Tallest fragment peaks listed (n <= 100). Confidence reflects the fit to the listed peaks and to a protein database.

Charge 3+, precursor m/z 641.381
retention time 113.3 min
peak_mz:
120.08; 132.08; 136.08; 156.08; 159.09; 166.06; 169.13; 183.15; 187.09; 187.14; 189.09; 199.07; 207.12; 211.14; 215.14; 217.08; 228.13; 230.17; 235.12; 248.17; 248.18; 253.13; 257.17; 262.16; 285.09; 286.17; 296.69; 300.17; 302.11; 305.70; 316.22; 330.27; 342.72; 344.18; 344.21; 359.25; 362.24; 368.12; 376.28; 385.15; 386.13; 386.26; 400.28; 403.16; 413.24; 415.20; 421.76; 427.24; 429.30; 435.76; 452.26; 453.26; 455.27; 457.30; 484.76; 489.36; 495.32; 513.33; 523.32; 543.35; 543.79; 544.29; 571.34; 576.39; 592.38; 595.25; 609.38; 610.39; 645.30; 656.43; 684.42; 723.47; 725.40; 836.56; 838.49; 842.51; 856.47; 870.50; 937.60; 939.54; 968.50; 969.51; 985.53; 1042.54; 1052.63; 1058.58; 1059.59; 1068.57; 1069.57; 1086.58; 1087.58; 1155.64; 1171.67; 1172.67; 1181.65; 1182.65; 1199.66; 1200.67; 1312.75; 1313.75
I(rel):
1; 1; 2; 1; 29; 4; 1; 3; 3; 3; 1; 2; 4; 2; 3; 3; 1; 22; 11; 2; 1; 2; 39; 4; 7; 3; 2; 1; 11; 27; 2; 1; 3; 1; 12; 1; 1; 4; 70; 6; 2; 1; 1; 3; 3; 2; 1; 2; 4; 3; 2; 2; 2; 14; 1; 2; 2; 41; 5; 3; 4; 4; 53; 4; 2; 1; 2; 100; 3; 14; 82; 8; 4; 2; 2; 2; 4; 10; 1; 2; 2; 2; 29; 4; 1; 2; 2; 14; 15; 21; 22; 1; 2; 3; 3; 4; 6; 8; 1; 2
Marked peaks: 376.28 y1 +K[+229.1629], 513.33 y2 +H, 257.17 y2 2+, 610.39 y3 +P, 305.70 y3 2+, 723.47 y4 +L, 362.24 y4 2+, 836.56 y5 +L, 937.60 y6 +T, 1052.63 y7 +D, 344.21 b1 +[+229.1629]-N, 457.30 b2 +I, 571.34 b3 +N, 684.42 b4 +I, 870.50 b5 +W, 985.53 b6 +D, 1086.58 b7 +T, 1199.66 b8 +L, 1312.75 b9 +L, 359.25 y1-NH3, 495.32 y2-H2O, 592.38 y3-H2O, 968.50 b6-NH3, 1068.57 b7-H2O, 1181.65 b8-H2O, 316.22 a1, 429.30 a2, 543.35 a3, 656.43 a4, 842.51 a5, 1058.58 a7, 1171.67 a8, 183.15 LP-CO internal, 187.14 TL-CO internal, 189.09 DT-CO internal, 199.07 DT-H2O internal, 207.12 PH-CO internal, 211.14 LP internal, 215.14 TL internal, 217.08 DT internal, 228.13 IN internal, 235.12 PH internal, 300.17 IW internal, 302.11 WD internal, 385.15 WDT-H2O internal, 403.16 WDT internal, 415.20 IWD internal, 159.09 immonium W, 230.17 intact tag, 969.51 b6-NH3 isotope, 1059.59 a7 isotope, 1069.57 b7-H2O isotope, 1087.58 b7 isotope, 1172.67 a8 isotope, 1182.65 b8-H2O isotope, 1200.67 b8 isotope, 1313.75 b9 isotope
Proposed sequence: [+229.1629]-NINIWDTLLPHK[+229.1629]
How sure: 99%
Close rivals: nothing close
PTMs: a TMT 6/10/11-plex tag on the N-terminus and a TMT 6/10/11-plex tag on K12; Molecular formula: C84[13C]8H146N20[15N]2O22; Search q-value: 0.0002; Taxon: Drosophila melanogaster

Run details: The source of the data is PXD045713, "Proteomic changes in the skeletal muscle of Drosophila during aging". The material is from Drosophila melanogaster. Thoraces (50 per sample) homogenised in 8 M urea, LysC/trypsin digestion, TMT 10-plex labelling, pooled, basic pH reverse-phase fractionation, acidic pH C18 nanoLC-MS/MS on Orbitrap Fusion, data-dependent HCD. Sample details: run type: fraction series; strain: w1118; material: thorax (skeletal muscle), male; mixed conditions: age 1 week and 8 weeks; fraction: 15. Proteins were proteolysed with trypsin. Fragmentation by HCD; spectra measured on Orbitrap Fusion.